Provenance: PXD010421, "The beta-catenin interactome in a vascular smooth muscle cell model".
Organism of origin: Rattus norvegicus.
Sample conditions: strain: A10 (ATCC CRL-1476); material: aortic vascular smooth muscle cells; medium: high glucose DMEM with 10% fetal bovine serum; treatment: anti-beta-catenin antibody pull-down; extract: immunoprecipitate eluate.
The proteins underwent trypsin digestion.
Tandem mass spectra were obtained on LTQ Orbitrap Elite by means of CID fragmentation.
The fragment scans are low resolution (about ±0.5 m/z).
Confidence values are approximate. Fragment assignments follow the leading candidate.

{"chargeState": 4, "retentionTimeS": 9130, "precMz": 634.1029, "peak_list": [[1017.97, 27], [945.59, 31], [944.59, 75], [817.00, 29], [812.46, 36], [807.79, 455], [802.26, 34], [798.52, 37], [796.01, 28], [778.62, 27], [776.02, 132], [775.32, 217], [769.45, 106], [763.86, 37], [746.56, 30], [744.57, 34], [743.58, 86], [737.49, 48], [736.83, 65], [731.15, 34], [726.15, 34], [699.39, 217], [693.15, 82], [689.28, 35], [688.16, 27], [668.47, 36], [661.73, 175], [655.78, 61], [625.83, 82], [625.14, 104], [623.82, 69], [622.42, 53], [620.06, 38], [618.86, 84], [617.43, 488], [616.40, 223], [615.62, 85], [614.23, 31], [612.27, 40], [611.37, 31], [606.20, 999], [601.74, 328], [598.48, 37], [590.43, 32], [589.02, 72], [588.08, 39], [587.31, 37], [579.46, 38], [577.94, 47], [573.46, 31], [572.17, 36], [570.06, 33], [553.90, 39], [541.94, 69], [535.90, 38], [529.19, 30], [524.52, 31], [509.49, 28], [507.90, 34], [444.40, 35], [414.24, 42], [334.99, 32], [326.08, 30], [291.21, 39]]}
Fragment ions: 444.40 y4+, 668.47 y6+ +SH, 944.59 y8+ +FE, 693.15 y12++, 743.58 y13++ +T, 661.73 y17+++, 699.39 y18+++ +I, 775.32 y20+++ +DL, 807.79 y21+++ +P, 326.08 b3+ +LPD, 798.52 b7+, 945.59 y8+ isotope
Peptide matches:
* LPDLIVFLHTLNNVFESHVAVR | very strong, 99%
Molecular formula: C118H185N31O31 | Theoretical neutral mass: 2532.3853 Da | Precursor mass error: -1.1 ppm | Intensity explained: 26% | Protein: Mitochondrial ribosomal protein S2 (Mrps2, A0ABK0L579) | Location: 290-311 | Precursor neutral mass: 2532.382 Da